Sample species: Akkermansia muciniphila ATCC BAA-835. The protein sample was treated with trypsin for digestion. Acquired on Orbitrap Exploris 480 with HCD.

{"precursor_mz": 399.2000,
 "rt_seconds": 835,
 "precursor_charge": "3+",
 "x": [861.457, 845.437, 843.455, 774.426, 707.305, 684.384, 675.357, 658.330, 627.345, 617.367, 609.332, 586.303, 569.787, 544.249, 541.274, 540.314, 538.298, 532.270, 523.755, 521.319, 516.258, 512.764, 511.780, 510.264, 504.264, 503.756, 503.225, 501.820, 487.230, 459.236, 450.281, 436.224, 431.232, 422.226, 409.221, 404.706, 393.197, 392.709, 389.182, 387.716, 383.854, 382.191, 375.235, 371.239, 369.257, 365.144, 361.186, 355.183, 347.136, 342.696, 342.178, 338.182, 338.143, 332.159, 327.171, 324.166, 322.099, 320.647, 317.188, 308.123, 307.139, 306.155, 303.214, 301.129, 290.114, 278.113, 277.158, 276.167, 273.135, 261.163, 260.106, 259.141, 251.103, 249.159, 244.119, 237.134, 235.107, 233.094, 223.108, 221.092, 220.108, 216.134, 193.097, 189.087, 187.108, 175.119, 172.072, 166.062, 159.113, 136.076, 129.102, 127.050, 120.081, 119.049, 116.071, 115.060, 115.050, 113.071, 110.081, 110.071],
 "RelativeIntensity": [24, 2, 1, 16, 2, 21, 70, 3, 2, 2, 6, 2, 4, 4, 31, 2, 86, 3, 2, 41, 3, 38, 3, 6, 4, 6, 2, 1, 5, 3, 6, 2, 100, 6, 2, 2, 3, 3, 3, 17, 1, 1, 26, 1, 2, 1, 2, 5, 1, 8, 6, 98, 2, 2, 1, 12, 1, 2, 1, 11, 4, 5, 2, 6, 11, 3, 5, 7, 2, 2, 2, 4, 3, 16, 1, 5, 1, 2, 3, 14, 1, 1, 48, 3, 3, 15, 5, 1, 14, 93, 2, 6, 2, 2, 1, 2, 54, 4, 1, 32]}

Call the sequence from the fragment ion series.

Taking the precursor at m/z 399.2000 with its charge of 3+, we get a neutral mass of 1194.578 Da.

y-ion series, C-terminus onward, starting at 19.018 (water plus a proton):
y1 175.119: +156.101 = R
y2 276.167: +101.048 = T
y3 375.235: +99.068 = V
y4 538.298: +163.063 = Y
y5 675.357: +137.059 = H
y6 774.426: +99.069 = V
y7 861.457: +87.031 = S
How far from the last y ion to MH+? 334.13 = an unassigned stretch

b-ion ladder, read starting at the N-terminus, from a single proton (1.007):
b(n) 115.050: +114.043 = maybe N, or G + G
b(n) 172.072: +57.022 = G

Joining the ladders at b 172.072 and y 861.457: 163.06 = Y

Partial sequence: (114.043 Da)GYSVHYVTR.

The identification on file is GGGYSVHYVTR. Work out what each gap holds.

- GG: calculated 114.043, observed 114.043
The peptide's calculated mass is 1194.578 Da.

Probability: 0.99
Peak assignments:
ion	m/z
y7++	431.232
y5++	338.182
immonium Y	136.076
y4	538.298
y5	675.357
b2	115.050
internal-GY-CO	193.097
y8++	512.764
immonium H	110.071
y9++	541.274
y3	375.235
y7	861.457
y6++	387.716
y6	774.426
y1	175.119
internal-GY	221.092
internal-SV-CO	159.113
internal-SVH	324.166
internal-GYS-H2O	290.114
internal-GYS	308.123
y2	276.167
internal-HY	301.129
y8+++	342.178
y8-H2O++	503.756
y7-H2O++	422.226
internal-VH	237.134
internal-SVH-H2O	306.155
internal-YSVH	487.230
b3	172.072
y2-NH3	259.141
y10++	569.787
internal-YS-CO	223.108
internal-GGY	278.113
internal-YS	251.103
p-H2O+++	393.197
y5-NH3	658.330
internal-SV	187.108
y9-H2O++	532.270
internal-YS-H2O	233.094
internal-HY-CO	273.135
b6-H2O	503.225
y9+++	361.186
b7-H2O++	320.647
internal-GGYS	365.144